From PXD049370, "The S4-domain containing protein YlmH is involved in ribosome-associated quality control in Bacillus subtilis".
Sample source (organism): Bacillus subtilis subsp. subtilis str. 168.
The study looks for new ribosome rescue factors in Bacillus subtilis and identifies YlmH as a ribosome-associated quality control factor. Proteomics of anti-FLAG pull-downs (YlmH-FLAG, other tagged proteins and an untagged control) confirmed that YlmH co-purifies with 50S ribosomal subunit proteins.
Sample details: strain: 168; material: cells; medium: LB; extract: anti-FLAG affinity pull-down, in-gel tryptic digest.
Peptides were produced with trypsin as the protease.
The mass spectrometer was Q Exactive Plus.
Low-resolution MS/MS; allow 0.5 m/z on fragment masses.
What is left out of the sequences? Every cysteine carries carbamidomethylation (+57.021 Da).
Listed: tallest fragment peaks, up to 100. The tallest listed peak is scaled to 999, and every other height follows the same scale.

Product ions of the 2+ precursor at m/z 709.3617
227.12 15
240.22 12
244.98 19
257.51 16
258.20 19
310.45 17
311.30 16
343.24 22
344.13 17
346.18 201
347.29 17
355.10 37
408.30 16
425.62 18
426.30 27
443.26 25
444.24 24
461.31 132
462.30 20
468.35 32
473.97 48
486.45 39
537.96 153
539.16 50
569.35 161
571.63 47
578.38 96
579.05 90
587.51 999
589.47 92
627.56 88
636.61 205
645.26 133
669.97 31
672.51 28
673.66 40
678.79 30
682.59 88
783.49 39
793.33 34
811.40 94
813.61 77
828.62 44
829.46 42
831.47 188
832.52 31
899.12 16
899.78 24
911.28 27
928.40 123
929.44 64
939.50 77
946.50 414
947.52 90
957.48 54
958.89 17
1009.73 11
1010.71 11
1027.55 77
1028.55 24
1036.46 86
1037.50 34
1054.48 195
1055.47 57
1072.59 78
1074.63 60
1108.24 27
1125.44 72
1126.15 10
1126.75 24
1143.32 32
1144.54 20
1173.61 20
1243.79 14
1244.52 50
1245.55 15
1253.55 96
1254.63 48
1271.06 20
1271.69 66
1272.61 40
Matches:
1. EDVKDELKDAQK - confident
Bonds covered: 8 of 11; Protein match: Uncharacterized protein YtxH (ytxH, P40780); Protein's organism: Bacillus subtilis; Neutral mass: 1416.709 Da; Stretches of unproven order: E6-L7, A10-K12
Annotation:
  587.51 y10^2+
  946.50 y8
  346.18 y3
  1054.48 b9-H2O
  831.47 y7
  569.35 b5-H2O
  537.96 y9^2+
  645.26 y11^2+
  461.31 y4
  578.38 y10-H2O^2+
  1253.55 b11-H2O
  811.40 b7-H2O
  589.47 y5
  947.52 y8 13C
  627.56 b11-H2O^2+
  1072.59 b9
  939.50 b8-H2O
  1074.63 y9
  957.48 b8
  473.97 y8^2+
  829.46 b7
  832.52 y7 13C
  443.26 y4-H2O
  462.30 y4 13C
  227.12 b2-H2O